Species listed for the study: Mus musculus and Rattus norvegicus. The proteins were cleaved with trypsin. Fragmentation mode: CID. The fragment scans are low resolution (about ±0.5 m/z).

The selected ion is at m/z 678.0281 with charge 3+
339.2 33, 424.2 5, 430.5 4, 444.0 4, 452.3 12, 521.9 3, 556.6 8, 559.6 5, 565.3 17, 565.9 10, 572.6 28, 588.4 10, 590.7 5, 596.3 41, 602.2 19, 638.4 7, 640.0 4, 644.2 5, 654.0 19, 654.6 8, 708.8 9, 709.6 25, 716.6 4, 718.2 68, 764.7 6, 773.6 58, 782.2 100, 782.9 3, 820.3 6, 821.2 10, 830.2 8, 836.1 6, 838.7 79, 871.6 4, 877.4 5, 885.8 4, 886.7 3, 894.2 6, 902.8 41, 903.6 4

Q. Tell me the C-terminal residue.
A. Lysine (K)

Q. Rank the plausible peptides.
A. EVQLQQYGAELGKPGTSVK, firm

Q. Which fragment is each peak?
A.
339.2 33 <b3-H2O or y10³⁺>, 424.2 5 <none>, 430.5 4 <none>, 444.0 4 <y9²⁺>, 452.3 12 <b4-H2O>, 521.9 3 <none>, 556.6 8 <none>, 559.6 5 <none>, 565.3 17 <b10-H2O²⁺ or b10-NH3²⁺>, 565.9 10 <none>, 572.6 28 <y12²⁺>, 588.4 10 <y6>, 590.7 5 <none>, 596.3 41 <none>, 602.2 19 <y17³⁺>, 638.4 7 <none>, 640.0 4 <none>, 644.2 5 <none>, 654.0 19 <y13²⁺>, 654.6 8 <none>, 708.8 9 <y14-H2O²⁺>, 709.6 25 <none>, 716.6 4 <none>, 718.2 68 <y14²⁺>, 764.7 6 <none>, 773.6 58 <y8>, 782.2 100 <y15²⁺>, 782.9 3 <none>, 820.3 6 <none>, 821.2 10 <none>, 830.2 8 <none>, 836.1 6 <none>, 838.7 79 <y16²⁺>, 871.6 4 <none>, 877.4 5 <none>, 885.8 4 <none>, 886.7 3 <none>, 894.2 6 <none>, 902.8 41 <y17²⁺>, 903.6 4 <none>

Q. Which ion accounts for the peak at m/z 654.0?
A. The peak at m/z 654.0 belongs to y13²⁺, i.e. the last 13 residues (YGAELGKPGTSVK), charge 2+.

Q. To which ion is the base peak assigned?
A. The peak at m/z 782.2 is y15²⁺: the last 15 residues (QQYGAELGKPGTSVK), charge 2+.

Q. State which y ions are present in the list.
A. y6, y8, y9, y12, y13, y14, y15, y16 and y17.